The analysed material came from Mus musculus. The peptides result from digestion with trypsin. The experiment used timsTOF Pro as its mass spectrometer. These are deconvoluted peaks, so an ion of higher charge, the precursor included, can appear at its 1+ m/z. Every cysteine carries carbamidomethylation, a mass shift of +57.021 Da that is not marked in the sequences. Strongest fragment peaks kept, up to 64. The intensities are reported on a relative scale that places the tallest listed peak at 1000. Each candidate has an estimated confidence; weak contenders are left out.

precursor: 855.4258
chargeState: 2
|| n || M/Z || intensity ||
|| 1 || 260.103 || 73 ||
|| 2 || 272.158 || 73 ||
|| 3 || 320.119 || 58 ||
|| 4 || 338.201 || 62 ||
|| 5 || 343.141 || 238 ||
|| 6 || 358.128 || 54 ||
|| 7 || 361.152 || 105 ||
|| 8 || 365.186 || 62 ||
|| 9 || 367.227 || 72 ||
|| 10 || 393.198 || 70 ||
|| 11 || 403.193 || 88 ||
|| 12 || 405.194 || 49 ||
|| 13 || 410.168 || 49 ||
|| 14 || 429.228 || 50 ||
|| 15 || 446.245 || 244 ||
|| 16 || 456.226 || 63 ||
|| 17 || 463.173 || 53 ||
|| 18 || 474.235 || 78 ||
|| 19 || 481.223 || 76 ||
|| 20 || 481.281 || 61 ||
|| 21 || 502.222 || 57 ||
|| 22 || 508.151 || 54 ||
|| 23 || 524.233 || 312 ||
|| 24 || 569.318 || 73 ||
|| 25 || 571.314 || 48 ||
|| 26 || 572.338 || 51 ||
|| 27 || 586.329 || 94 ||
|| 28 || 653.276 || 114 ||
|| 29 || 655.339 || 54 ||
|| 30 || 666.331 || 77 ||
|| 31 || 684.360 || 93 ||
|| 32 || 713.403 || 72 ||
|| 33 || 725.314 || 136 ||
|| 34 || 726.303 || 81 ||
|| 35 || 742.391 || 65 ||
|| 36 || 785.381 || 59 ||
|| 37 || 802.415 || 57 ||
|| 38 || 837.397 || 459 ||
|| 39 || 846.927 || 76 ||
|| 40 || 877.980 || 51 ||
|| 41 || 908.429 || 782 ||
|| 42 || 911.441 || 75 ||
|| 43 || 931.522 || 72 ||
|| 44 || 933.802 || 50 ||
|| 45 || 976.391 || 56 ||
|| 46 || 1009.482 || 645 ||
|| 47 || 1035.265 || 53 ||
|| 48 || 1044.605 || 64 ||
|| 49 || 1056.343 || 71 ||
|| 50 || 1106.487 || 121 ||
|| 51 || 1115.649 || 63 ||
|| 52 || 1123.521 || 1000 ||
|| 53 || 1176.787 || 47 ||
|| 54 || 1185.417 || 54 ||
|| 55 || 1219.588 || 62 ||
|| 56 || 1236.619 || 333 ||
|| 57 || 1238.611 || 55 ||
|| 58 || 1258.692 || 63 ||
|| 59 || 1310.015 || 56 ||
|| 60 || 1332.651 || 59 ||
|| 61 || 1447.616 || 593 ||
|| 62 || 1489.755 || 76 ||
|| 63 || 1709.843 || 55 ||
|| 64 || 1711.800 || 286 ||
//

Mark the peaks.
393.198 y3, 524.233 y4, 653.276 y5, 837.397 y7, 908.429 y8, 1009.482 y9, 1123.521 y10, 1236.619 y11, 260.103 b3, 361.152 b4, 474.235 b5, 802.415 b8, 1106.487 y10-NH3, 1219.588 y11-NH3, 1332.651 y12-NH3, 1489.755 y14-H2O, 343.141 b4-H2O, 456.226 b5-H2O, 569.318 b6-H2O, 785.381 b8-NH3, 446.245 a5, 1709.843 p

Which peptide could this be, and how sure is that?
  AMGTLLNTAIAEMMSR: 99%

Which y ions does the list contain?
y3, y4, y5, y7, y8, y9, y10 and y11.

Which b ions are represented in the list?
b3, b4, b5 and b8.